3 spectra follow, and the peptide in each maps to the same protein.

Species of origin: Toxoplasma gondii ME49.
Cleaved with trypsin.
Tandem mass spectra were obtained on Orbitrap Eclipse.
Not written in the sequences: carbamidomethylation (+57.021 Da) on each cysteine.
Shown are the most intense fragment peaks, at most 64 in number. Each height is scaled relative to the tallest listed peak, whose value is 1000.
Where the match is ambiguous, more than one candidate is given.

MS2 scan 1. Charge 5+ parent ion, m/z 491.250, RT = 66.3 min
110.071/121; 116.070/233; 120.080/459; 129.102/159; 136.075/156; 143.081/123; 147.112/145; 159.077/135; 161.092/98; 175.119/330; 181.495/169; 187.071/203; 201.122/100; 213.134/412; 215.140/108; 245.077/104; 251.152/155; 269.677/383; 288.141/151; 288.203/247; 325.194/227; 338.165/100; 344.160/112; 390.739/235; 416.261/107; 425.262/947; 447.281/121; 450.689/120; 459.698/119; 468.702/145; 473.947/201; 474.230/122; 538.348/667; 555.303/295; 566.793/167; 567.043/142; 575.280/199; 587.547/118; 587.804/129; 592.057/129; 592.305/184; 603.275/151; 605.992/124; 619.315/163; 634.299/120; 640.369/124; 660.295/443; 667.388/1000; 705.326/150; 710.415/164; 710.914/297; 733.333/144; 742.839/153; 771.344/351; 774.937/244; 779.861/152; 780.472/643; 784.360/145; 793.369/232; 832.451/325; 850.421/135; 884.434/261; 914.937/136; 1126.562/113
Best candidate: STREEGEDECRPLLLELHLR
Posterior probability: 99%
Ion assignments:
immonium H	110.07
internal EG-CO	159.08
a_2	161.09
y_1	175.12
internal EG	187.07
y_3++	213.13
internal ED	245.08
internal LH	251.15
y_4++	269.68
y_2	288.20
y_5-H2O++	325.19
y_6++	390.74
y_3	425.26
y_7++	447.28
y_11+++	473.95
b_4	474.23
y_4	538.35
y_13+++	555.30
a_5	575.28
b_5	603.28
b_6	660.30
y_5	667.39
y_11++	710.42
y_12++	774.94
y_6	780.47
y_13++	832.45

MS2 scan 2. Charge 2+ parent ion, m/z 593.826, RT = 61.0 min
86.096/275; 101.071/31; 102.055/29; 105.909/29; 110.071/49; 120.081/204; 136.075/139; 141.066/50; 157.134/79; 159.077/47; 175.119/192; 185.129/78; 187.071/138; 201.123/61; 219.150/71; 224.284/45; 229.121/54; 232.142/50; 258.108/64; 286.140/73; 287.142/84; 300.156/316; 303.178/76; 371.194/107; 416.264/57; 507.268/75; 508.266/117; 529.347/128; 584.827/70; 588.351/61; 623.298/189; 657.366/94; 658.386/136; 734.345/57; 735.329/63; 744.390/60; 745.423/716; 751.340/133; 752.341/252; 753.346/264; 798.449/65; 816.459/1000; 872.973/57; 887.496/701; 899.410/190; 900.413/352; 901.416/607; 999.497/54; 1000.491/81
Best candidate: ADLAASELLQR
Posterior probability: 99%
Ion assignments:
immonium L/I	86.10
immonium Q	101.07
immonium E	102.06
internal LA-CO	157.13
a_2	159.08
y_1	175.12
internal LA	185.13
b_2	187.07
b_3	300.16
y_2	303.18
b_4	371.19
y_3	416.26
y_4	529.35
parent-H2O++	584.83
y_5	658.39
y_6	745.42
y_7-H2O	798.45
y_7	816.46
y_8	887.50

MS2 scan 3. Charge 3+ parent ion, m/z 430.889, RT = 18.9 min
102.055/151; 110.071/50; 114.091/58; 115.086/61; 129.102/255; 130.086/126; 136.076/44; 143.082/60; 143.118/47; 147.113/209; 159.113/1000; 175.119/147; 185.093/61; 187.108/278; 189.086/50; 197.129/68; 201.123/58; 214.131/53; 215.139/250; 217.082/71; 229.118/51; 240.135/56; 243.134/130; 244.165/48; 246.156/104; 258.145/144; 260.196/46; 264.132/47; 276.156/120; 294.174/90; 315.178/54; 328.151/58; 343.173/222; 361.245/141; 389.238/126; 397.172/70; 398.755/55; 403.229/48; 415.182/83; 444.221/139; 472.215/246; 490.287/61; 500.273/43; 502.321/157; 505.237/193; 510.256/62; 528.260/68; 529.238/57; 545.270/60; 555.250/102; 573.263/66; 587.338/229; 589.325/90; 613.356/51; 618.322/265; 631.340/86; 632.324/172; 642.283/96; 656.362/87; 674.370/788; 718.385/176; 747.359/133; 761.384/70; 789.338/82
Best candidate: RGEETSEILEK
Posterior probability: 99%
Ion assignments:
immonium E	102.06
y_1-H2O	129.10
y_1-NH3	130.09
y_1	147.11
b_2	214.13
y_2-H2O	258.15
y_2	276.16
a_3	315.18
b_3	343.17
y_3	389.24
a_4	444.22
b_4	472.22
y_4	502.32
a_5	545.27
b_5-H2O	555.25
b_5	573.26
y_5-H2O	613.36
b_6-H2O	642.28
b_7	789.34

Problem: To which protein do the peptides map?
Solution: Dolichyl-diphosphooligosaccharide--protein glycosyltransferase subunit 1 (TGME49_202572, S8GNS1).

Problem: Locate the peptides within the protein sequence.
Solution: RGEETSEILEK (248-258), STREEGEDECRPLLLELHLR (382-401), ADLAASELLQR (919-929).

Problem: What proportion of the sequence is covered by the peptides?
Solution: They account for 42 of the protein's 959 residues (4%).